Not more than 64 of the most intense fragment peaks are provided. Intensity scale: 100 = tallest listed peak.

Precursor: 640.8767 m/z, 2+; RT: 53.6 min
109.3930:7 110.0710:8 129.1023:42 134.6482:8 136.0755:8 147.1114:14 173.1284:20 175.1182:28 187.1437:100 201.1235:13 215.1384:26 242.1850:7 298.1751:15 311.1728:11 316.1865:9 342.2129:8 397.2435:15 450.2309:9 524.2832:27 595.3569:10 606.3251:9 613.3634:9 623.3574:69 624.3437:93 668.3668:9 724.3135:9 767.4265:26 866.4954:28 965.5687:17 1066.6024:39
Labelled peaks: 147.11 = y(1) +K, 668.37 = y(5), 767.43 = y(6) +V, 866.50 = y(7) +V, 965.57 = y(8) +V, 1066.60 = y(9) +T, 215.14 = b(2) +TI, 316.19 = b(3) +T, 129.10 = y(1)-18, 298.18 = b(3)-18, 397.24 = b(4)-18, 187.14 = a(2), 173.13 = int. TV-28, 201.12 = int. TV, 136.08 = imm(Y)
Matches:
* TITVVVETYKK [confident, 99%]
Modified residues: none | Calculated monoisotopic mass: 1279.7388 Da | Explained intensity: 55% | Backbone bonds with an ion: 6 of 10 | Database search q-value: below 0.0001 | Protein: Small ribosomal subunit protein uS17 (rpsQ, A0ABM5M414) | Order not fixed by the main ion series: T1-I2, E7-K10

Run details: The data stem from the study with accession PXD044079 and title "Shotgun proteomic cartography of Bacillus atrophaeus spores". Sample species: Bacillus atrophaeus ATCC 9372. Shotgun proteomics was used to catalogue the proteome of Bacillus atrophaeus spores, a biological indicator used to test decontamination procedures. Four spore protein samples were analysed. Experimental condition: strain: ATCC 9372; material: spores; extract: SDS-PAGE single band, trypsin digest. The proteins had been digested by trypsin. The mass spectrometer was Q Exactive HF.